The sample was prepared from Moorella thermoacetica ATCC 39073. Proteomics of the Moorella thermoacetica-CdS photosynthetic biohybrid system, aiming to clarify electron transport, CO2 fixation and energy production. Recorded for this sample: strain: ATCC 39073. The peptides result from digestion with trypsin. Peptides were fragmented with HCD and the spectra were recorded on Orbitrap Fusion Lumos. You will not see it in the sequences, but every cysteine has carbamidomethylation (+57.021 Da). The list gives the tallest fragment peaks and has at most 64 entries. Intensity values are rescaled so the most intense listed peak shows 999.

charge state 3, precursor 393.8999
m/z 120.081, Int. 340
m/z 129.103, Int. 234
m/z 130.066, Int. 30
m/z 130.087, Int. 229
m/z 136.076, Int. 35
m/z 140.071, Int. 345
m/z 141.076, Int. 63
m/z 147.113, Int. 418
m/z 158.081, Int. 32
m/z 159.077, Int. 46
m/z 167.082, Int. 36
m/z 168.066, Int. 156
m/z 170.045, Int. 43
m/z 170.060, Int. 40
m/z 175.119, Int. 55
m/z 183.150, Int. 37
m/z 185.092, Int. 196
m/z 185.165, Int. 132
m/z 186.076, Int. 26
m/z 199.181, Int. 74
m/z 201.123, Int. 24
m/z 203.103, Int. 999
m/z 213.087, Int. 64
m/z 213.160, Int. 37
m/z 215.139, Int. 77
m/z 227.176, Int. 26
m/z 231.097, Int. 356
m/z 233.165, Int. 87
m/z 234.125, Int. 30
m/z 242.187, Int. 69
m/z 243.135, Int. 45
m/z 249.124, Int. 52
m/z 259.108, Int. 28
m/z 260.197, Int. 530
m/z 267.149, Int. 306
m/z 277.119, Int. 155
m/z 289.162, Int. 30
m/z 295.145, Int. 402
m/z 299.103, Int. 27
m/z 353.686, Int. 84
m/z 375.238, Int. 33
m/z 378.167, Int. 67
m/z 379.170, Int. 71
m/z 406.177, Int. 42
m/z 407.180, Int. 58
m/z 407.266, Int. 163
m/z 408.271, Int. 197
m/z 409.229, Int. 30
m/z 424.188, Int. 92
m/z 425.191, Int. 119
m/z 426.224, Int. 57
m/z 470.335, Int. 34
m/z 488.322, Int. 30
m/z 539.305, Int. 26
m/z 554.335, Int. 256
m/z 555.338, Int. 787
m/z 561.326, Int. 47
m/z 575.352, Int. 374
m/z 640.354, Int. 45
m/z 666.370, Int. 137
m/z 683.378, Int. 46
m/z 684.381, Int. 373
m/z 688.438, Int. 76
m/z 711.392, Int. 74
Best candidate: LELLATIHGGR [fairly high]
Molecular formula: C52H90N16O15
Precursor mass error: +0.6 ppm
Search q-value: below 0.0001
Measured neutral mass: 1178.678 Da
Order taken from the database: L1-E2
Peak assignments: a(2) at 215.139, y(7) at 711.392, y(4) at 426.224, y(1) at 175.119, y(6) at 640.354, b(2) at 243.135, y(3) at 289.162, y(5) at 539.305
Probable second peptide in the scan: VLSLLSR (2+, m/z 394.26): b(2) at 213.160, y(3) at 375.238, y(4) at 488.322, y(5) at 575.352, y(6) at 688.438